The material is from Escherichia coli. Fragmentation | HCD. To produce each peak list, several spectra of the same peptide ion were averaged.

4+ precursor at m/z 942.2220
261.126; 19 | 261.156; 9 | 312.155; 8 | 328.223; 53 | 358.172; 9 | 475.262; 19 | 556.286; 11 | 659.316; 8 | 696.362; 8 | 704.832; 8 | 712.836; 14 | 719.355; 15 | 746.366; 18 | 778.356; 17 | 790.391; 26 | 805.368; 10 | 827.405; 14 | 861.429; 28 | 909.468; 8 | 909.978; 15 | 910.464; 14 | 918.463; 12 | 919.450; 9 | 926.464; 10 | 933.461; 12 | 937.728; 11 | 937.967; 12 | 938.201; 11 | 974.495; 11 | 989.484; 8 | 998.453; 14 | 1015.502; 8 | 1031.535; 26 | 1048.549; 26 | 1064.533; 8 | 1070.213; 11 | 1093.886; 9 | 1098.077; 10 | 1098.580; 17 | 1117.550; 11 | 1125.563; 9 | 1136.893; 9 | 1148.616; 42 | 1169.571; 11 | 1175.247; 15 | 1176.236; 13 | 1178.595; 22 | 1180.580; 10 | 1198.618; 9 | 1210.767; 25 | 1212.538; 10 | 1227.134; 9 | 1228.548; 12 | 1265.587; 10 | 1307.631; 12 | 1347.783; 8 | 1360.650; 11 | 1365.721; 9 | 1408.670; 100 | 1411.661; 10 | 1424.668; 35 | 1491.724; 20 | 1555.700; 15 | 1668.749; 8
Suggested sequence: NKDEAYQFLN[+0.9840]YLLRPDVVAHISDHVFYANANK
Chance of being right: 0.75
Competing matches: N[+0.9840]KDEAYQFLNYLLRPDVVAHISDHVFYANANK (prob. 0.15)
The site of the modification is ambiguous.
Species: Escherichia coli
Identified fragments under the best match: 261.156: y2, 358.172: b3, 827.405: y7, 926.464: y8, 937.728: p-H2O 4+, 937.967: p-NH3 4+, 1070.213: y27 3+, 1093.886: y28 3+, 1117.550: b19-NH3 2+, 1136.893: y29 3+, 1175.247: y30 3+, 1265.587: y11, 1360.650: y12-H2O